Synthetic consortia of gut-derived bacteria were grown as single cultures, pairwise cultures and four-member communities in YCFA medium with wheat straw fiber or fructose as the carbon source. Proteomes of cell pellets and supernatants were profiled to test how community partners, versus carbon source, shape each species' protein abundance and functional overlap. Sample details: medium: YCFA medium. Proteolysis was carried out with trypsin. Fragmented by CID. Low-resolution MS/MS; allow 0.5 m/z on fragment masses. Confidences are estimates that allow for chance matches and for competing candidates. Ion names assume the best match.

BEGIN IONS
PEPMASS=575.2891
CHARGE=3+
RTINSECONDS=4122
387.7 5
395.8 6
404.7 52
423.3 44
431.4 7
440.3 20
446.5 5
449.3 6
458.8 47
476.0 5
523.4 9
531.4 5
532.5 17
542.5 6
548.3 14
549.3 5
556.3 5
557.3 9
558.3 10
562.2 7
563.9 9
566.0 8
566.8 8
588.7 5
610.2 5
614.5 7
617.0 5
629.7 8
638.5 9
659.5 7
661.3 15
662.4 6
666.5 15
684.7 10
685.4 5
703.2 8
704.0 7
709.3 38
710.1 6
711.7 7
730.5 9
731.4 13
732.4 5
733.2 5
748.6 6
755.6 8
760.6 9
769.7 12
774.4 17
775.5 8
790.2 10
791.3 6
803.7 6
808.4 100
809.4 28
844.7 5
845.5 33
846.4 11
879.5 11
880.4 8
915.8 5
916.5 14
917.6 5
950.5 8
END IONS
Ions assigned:
y7^2+: 404.7
b8^2+: 423.3
y8^2+: 440.3
b4: 449.3
b9^2+: 458.8
y10-18^2+: 523.4
y10^2+: 532.5
b5: 548.3
b5 isotope: 549.3
y12^2+: 638.5
b6: 661.3
b6 isotope: 662.4
y14-18^2+: 760.6
y14^2+: 769.7
b7: 774.4
b7 isotope: 775.5
y7: 808.4
y7 isotope: 809.4
b8: 845.5
b8 isotope: 846.4
y8: 879.5
y8 isotope: 880.4
b9: 916.5
b9 isotope: 917.6
y9: 950.5
Candidate: DADFVIIAAPTNYDAK (prob. 0.99)
Molecular formula: C78H118N18O26
Calculated mass: 1722.8465 Da
Share of listed intensity explained: 62%
Bond coverage: 7 of 15
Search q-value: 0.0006
Protein: UDP-glucose 6-dehydrogenase (SAMN02745229_01581, A0A1M5YMF6)
Protein positions: 155-170
Precursor neutral mass: 1722.845 Da